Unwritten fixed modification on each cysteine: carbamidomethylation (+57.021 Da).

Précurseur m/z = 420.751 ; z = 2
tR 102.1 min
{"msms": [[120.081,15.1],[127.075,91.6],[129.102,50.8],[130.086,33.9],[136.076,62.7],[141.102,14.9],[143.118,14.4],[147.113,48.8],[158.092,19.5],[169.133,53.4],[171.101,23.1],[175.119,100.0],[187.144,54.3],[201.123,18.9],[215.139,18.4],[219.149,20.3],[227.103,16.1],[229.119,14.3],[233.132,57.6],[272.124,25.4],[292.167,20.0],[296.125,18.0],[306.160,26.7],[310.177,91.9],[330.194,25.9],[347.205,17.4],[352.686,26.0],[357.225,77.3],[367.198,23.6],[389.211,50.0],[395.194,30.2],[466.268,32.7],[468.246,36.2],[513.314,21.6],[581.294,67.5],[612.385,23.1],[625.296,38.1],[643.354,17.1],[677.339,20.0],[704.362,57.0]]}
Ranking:
1) VEVVAPAR | moderate, 80%
2) VETKHVK | very weak, 10%
Another sequence also explains some of the peaks.
Peak identities (first sequence): 158.092 y1-NH3 | 175.119 y1 | 201.123 a2 | 229.119 b2 | 310.177 b3-H2O | 513.314 y5 | 612.385 y6

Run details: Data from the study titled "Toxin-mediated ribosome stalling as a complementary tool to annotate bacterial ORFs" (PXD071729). The sample is from Mycobacterium tuberculosis H37Rv. For digestion, trypsin was used. MS instrument: Orbitrap Eclipse.